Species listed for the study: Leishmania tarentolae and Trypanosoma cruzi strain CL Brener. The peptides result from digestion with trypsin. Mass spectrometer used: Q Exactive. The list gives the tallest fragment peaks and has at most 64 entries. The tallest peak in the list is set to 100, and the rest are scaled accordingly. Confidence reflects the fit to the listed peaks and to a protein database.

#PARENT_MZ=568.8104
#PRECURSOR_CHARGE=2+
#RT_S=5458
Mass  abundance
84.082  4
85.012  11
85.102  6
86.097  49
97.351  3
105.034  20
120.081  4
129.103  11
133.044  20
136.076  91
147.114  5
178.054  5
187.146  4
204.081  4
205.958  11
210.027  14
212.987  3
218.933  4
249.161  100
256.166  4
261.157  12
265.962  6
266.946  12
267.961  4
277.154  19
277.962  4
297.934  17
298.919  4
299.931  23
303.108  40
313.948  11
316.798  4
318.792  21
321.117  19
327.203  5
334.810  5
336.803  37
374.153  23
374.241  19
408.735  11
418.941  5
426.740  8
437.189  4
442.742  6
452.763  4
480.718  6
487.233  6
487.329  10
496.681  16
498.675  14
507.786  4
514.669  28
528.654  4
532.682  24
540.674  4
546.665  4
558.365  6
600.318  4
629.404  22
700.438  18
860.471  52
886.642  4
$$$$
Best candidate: YIC[Carbamidomethyl]AAAILNK
How sure: 99%
Next best: n/a
Modifications: carbamidomethylation on C3; Bond coverage: 8 of 9; Observed mass: 1135.606 Da; Residues whose order the peaks leave open: Y1-I2
What each peak is: 84.082 = imm. K-NH3, 86.097 = imm. L/I, 129.103 = y1-H2O, 133.044 = imm. C(cam), 136.076 = imm. Y, 147.114 = y1, 249.161 = a2, 256.166 = internal AAI, 261.157 = y2, 277.154 = b2, 327.203 = internal AAAI, 374.153 = internal C[Carbamidomethyl]AAA, 374.241 = y3, 437.189 = b3, 487.329 = y4, 558.365 = y5, 629.404 = y6, 700.438 = y7, 860.471 = y8